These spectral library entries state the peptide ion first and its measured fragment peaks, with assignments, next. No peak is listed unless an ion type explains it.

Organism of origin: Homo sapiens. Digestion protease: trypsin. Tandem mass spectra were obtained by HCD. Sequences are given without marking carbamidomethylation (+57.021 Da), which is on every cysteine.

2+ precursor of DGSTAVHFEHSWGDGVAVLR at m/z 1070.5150
614.399|100 y6
805.397|84 y14^2+
1062.008|64 p-NH3^2+
1472.729|56 y13
1196.618|51 y11
1325.661|47 y12
1059.559|46 y10
668.300|44 b7
1013.000|44 y19^2+
1061.508|41 p-H2O^2+
1609.788|40 y14
175.119|33 y1
944.411|29 b9
432.173|25 b5
972.528|25 y9
414.160|25 b5-H2O
815.369|25 b8
854.932|24 y15^2+
786.447|24 y8
1526.631|23 b14
1081.472|18 b10
110.072|17 imm H
640.305|13 a7
890.448|13 y16^2+
458.309|12 y4
1053.482|11 a10
531.240|11 b6
288.203|10 y2
285.135|10 internal HF
513.231|9 b6-H2O
1168.503|9 b11
787.371|7 a8
343.124|7 b4-H2O
984.488|7 y18^2+
736.869|7 y13^2+
940.976|7 y17^2+
796.392|7 y14-H2O^2+
877.384|6 b17^2+
1708.856|6 y15
387.272|5 y3
729.424|5 y7
792.328|5 b15^2+
1411.604|5 b13
1003.991|4 y19-H2O^2+
Reliability: near certain

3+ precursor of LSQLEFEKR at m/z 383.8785
821.445|100 y6
708.362|88 y5
216.097|83 internal SQ
120.080|82 imm F
579.317|55 y4
466.746|54 y7-NH3^2+
518.773|51 y8^2+
175.118|47 y1
303.212|46 y2
173.127|36 a2
466.251|33 y7-H2O^2+
432.253|25 y3
411.227|21 y6^2+
345.682|17 y5-H2O^2+
101.071|14 imm Q
102.055|12 imm E
201.122|9 b2
690.352|8 y5-H2O
329.179|5 b3
158.092|5 y1-NH3
311.169|5 b3-H2O
198.086|4 internal SQ-H2O
Reliability: near certain